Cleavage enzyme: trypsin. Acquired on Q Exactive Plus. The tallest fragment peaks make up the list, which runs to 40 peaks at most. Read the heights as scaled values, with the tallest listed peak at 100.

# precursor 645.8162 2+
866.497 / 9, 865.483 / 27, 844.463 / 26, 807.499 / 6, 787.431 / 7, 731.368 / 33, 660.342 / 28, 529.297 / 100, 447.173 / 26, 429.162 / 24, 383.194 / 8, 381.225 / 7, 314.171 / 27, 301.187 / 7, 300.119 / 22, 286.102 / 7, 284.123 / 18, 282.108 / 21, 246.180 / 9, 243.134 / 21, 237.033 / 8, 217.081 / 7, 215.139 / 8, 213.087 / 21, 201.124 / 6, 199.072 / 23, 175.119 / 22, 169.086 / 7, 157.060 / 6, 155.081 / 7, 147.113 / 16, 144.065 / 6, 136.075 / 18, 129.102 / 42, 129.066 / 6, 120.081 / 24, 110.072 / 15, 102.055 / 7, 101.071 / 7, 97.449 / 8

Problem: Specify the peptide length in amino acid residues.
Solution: It has 12 residues.

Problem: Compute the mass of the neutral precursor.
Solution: 1289.618 Da, from (m/z − 1.00728) × 2.

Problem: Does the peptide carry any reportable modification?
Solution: Yes; acetylation on the N-terminus.

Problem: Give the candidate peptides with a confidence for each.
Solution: [+42.0106]-TSSEIAMPGEVK
Estimated confidence: very high, 99%
Not ruled out: n/a

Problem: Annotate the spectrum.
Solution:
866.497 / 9 [unassigned], 865.483 / 27 [unassigned], 844.463 / 26 [y8+], 807.499 / 6 [unassigned], 787.431 / 7 [unassigned], 731.368 / 33 [y7+], 660.342 / 28 [y6+], 529.297 / 100 [y5+], 447.173 / 26 [b4+], 429.162 / 24 [b4-H2O+], 383.194 / 8 [internal PGEV], 381.225 / 7 [unassigned], 314.171 / 27 [internal EIA], 301.187 / 7 [unassigned], 300.119 / 22 [b3-H2O+], 286.102 / 7 [unassigned], 284.123 / 18 [internal PGE], 282.108 / 21 [unassigned], 246.180 / 9 [y2+], 243.134 / 21 [internal EI], 237.033 / 8 [unassigned], 217.081 / 7 [internal SE], 215.139 / 8 [internal EI-CO], 213.087 / 21 [b2-H2O+], 201.124 / 6 [unassigned], 199.072 / 23 [internal SE-H2O], 175.119 / 22 [unassigned], 169.086 / 7 [unassigned], 157.060 / 6 [unassigned], 155.081 / 7 [internal PG], 147.113 / 16 [y1+], 144.065 / 6 [b1+], 136.075 / 18 [unassigned], 129.102 / 42 [y1-H2O+], 129.066 / 6 [unassigned], 120.081 / 24 [unassigned], 110.072 / 15 [unassigned], 102.055 / 7 [immonium E], 101.071 / 7 [unassigned], 97.449 / 8 [unassigned]

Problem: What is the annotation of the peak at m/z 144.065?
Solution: The peak at m/z 144.065 is the ion b1+, which here means the first residue (T), charge 1+.

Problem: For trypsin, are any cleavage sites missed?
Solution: None present.

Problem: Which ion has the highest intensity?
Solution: m/z 529.297 is y5+: the last 5 residues (PGEVK), charge 1+.

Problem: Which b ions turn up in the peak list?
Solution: b1 and b4.